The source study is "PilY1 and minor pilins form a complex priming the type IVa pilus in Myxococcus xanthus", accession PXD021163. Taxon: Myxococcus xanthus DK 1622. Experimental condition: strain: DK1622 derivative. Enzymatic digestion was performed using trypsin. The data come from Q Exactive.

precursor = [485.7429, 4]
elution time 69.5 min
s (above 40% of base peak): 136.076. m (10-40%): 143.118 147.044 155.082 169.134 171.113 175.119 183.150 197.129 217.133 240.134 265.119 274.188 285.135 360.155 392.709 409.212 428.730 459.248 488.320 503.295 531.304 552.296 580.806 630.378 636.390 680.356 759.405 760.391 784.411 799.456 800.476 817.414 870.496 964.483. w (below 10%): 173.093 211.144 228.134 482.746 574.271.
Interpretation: YEKPFDPVFHQFMVR (0.99)
PTMs: none | Formula: C93H130N22O22S | Precursor error: -1.3 ppm | Protein: tRNA(His) guanylyltransferase (MXAN_5968, Q1CZS0) | Protein positions: 56-70 | Precursor neutral mass: 1938.942 Da
Ion assignments: imm Y 136.076, y1 175.119, a2 265.119, y2 274.188, int. PFD 360.155, y6++ 409.212, y7++ 482.746, y4 552.296, y9++ 580.806, y5 680.356, y6 817.414, y7 964.483